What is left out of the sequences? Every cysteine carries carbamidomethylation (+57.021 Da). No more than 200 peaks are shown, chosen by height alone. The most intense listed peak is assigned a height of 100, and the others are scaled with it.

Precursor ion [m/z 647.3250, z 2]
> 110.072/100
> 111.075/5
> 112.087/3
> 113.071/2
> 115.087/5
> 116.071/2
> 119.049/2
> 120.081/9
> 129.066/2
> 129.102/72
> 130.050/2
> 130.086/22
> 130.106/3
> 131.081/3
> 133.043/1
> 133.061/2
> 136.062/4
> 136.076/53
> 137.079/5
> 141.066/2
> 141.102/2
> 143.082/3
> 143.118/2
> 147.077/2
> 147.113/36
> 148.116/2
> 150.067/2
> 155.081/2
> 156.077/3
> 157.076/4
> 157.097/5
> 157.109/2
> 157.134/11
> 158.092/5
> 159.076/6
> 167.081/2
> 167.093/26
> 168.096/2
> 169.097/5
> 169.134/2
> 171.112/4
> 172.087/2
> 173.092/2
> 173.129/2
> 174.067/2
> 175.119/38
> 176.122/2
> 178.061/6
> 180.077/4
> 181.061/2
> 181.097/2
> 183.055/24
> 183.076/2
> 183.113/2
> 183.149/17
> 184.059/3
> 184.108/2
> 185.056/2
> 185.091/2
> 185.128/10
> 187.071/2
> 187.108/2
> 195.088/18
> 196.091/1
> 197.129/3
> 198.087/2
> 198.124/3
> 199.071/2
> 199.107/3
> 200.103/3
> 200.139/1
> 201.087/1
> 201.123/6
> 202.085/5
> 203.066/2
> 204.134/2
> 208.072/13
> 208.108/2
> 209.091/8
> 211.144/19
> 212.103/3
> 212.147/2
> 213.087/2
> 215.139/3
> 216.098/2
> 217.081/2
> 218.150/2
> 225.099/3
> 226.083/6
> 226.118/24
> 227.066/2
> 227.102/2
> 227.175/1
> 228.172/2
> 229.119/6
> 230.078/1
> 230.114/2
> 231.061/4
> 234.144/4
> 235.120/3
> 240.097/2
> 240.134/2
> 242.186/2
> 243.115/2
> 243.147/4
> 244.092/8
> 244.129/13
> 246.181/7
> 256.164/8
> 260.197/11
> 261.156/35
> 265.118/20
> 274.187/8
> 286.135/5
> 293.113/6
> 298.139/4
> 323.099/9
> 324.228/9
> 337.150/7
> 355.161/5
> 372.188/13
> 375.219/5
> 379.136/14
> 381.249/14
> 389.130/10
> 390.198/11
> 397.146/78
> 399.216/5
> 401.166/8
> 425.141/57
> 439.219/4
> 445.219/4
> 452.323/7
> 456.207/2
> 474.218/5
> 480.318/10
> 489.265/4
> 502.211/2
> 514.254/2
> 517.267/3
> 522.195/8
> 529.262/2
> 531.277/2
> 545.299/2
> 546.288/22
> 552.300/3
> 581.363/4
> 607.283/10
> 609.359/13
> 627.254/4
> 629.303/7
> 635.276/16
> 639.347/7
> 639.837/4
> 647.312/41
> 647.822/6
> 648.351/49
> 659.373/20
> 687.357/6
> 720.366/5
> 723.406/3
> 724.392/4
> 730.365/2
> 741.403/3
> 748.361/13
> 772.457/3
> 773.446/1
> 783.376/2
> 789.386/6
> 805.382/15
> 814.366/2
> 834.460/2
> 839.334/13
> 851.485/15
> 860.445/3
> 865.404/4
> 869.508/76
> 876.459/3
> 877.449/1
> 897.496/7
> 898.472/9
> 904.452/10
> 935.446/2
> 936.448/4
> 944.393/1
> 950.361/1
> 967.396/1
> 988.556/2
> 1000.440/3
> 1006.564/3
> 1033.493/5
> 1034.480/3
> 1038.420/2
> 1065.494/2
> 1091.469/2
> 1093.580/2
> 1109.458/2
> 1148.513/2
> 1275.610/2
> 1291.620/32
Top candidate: DDGHPIIGVENK [0.99]
Mods: none
Error: -0.5 ppm
Share of listed intensity explained: 44%
Bonds covered: 10 of 11
Residues the ladder does not order: none
Ion assignments: 110.072 = H immonium, 111.075 = H immonium iso1, 129.102 = y1-H2O, 130.086 = y1-NH3, 130.106 = y1-H2O iso1, 147.113 = y1, 148.116 = y1 iso1, 203.066 = a2, 231.061 = b2, 243.147 = y2-H2O, 244.129 = y2-NH3, 261.156 = y2, 324.228 = int(PII), 372.188 = y3-H2O, 381.249 = int(PIIG), 390.198 = y3, 397.146 = a4, 425.141 = b4, 480.318 = int(PIIGV), 489.265 = y4, 522.195 = b5, 529.262 = y5-NH3, 546.288 = y5, 607.283 = a6, 609.359 = int(PIIGVE), 635.276 = b6, 659.373 = y6, 720.366 = a7, 748.361 = b7, 772.457 = y7, 805.382 = b8, 869.508 = y8, 876.459 = a9, 904.452 = b9, 988.556 = y9-H2O, 1006.564 = y9, 1033.493 = b10

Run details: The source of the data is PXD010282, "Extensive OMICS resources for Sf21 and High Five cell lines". Organisms in this study: Spodoptera frugiperda and Trichoplusia ni. Proteins were digested with trypsin. Where isotope peaks gave a fragment's charge, it was converted to its singly charged m/z.